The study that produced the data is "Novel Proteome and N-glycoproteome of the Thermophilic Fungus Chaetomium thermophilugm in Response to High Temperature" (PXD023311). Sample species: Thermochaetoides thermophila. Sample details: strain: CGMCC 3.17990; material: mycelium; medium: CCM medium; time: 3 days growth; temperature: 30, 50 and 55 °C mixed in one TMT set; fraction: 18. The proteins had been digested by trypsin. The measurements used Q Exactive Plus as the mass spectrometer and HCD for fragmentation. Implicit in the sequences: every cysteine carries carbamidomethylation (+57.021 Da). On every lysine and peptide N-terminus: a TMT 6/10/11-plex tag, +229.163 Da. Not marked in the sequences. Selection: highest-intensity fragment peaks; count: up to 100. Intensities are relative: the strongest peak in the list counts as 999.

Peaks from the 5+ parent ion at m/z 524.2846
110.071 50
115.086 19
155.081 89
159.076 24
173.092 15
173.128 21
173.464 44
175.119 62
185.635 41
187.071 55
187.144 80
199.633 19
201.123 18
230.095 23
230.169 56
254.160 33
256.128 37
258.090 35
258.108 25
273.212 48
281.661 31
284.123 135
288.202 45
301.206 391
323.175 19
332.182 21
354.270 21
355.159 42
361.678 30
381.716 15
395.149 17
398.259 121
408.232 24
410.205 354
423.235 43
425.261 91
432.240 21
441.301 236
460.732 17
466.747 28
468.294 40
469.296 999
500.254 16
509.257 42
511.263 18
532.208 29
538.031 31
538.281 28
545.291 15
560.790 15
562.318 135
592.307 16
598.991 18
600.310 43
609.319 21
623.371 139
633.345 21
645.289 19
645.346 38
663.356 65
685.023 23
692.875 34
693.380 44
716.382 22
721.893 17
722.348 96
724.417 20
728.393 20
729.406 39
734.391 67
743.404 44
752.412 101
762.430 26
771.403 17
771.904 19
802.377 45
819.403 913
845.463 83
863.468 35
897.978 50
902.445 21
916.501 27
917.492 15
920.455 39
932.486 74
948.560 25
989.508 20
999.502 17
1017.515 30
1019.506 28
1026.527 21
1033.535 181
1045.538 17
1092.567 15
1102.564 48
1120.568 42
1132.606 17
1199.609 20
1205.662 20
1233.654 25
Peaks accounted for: 175.119 (y1), 288.202 (y2), 425.261 (y3), 562.318 (y4), 281.661 (y4^2), 722.348 (y5), 361.678 (y5^2), 819.403 (y6), 410.205 (y6^2), 932.486 (y7), 466.747 (y7^2), 1033.535 (y8), 1132.606 (y9), 1233.654 (y10), 771.403 (y13^2), 897.978 (y15^2), 598.991 (y15^3), 1026.527 (y18^2), 301.206 (b1), 398.259 (b2), 469.296 (b3), 623.371 (b5), 752.412 (b6), 692.875 (b12^2), 743.404 (b13^2), 408.232 (y3-17), 545.291 (y4-17), 802.377 (y6-17), 989.508 (y17-17^2), 1017.515 (y18-18^2), 273.212 (a1), 441.301 (a3), 724.417 (a6), 155.081 (PG internal), 159.076 (GE-28 internal), 173.128 (TV-28 internal), 187.071 (GE internal), 201.123 (TV internal), 230.095 (PC-28 internal), 254.160 (PR internal), 258.090 (PC internal), 258.108 (GEA internal), 284.123 (PGE internal), 355.159 (APGE internal), 395.149 (PCH internal), 532.208 (PCHH internal), 645.289 (PCHHI internal), 663.356 (PRPPNT internal), 110.071 (H immonium), 230.169 (cleaved tag), 693.380 (b12^2 13C), 771.904 (y13^2 13C)
Candidate: APAPGEAPRPPNTVTIPCHHIR
Conf.: secure
Mods: only the fixed ones; Elemental formula: C112[13C]4H186N35[15N]O31S; Monoisotopic mass: 2616.3910 Da; Precursor mass error: -1.7 ppm; Backbone bonds with an ion: 18 of 21; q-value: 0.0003; Protein's organism: Chaetomium thermophilum; Measured neutral mass: 2616.387 Da; Order not shown by the fragments: P8-R9, P10-N12